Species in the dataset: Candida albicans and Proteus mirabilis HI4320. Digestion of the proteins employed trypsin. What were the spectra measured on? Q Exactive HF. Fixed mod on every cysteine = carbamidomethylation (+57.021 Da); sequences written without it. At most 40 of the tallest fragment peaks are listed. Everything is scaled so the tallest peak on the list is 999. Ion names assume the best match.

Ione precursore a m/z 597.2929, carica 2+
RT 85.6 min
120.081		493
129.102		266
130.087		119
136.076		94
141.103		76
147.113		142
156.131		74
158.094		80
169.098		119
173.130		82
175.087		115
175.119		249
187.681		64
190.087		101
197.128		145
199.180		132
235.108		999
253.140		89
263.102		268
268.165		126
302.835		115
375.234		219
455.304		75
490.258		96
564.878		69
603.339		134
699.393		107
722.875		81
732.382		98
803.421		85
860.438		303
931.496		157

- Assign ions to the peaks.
  120.08 → imm F
158.09 → y1-NH3
175.12 → y1
235.11 → a2
263.10 → b2
375.23 → y3
490.26 → y4
603.34 → y5
732.38 → y6
803.42 → y7
860.44 → y8
931.50 → y9

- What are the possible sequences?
  DFAGAELDSIR - 0.99

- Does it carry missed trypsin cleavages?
  There are none.

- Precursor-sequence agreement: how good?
  m/z (calc) = 597.2935; error = -1.0 ppm.

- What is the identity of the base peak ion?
  The peak at m/z 235.108 comes from a2, that is, the first 2 residues (DF), charge 1+, minus CO.